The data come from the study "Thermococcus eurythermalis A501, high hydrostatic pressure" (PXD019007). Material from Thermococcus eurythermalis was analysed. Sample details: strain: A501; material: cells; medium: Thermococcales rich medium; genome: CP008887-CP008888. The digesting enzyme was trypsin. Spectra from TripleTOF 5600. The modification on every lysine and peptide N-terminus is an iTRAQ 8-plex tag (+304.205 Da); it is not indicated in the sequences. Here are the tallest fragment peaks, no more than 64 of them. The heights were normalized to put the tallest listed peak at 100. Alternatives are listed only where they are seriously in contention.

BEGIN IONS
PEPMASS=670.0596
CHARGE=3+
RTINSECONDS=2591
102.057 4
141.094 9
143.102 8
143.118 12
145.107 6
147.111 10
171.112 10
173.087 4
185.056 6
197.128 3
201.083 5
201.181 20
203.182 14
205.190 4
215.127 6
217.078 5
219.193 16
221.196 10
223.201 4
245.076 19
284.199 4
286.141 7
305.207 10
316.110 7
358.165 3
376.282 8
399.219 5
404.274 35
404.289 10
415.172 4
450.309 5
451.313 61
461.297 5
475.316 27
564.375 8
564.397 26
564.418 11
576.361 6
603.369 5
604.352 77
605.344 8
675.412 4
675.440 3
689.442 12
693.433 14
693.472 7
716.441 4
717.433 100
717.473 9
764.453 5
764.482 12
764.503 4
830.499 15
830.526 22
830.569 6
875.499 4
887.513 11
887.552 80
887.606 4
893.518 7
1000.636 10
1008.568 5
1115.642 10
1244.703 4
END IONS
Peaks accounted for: {"y1 +K": 451.313, "y2 +L": 564.397, "y3 +E": 693.433, "y4 +A": 764.482, "y5 +E": 893.518, "y6 +D": 1008.568, "b1 +V": 404.274, "b2 +A": 475.316, "b3 +E": 604.352, "b4 +L": 717.433, "b5 +L": 830.526, "b6 +G": 887.552, "b7 +I": 1000.636, "b8 +D": 1115.642, "b9 +E": 1244.703, "y3-H2O": 675.440, "y5-H2O": 875.499, "a1": 376.282, "a3": 576.361, "a4": 689.442, "internal LG-CO": 143.118, "internal LG": 171.112, "internal DE": 245.076, "internal DEA": 316.110, "internal LGID": 399.219}
Best candidate: VAELLGIDEAELK
ID confidence: confident, 99%
PTMs: only the fixed ones; Formula: C76[13C]14H154N20[15N]2O28; Calculated mass: 2007.1713 Da; Precursor error: -7.1 ppm; Matched intensity: 67%; Bond coverage: 12 of 12; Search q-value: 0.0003; Protein match: DUF530 domain-containing protein (TEU_10540, A0A097QWB0); Position in protein: 362-374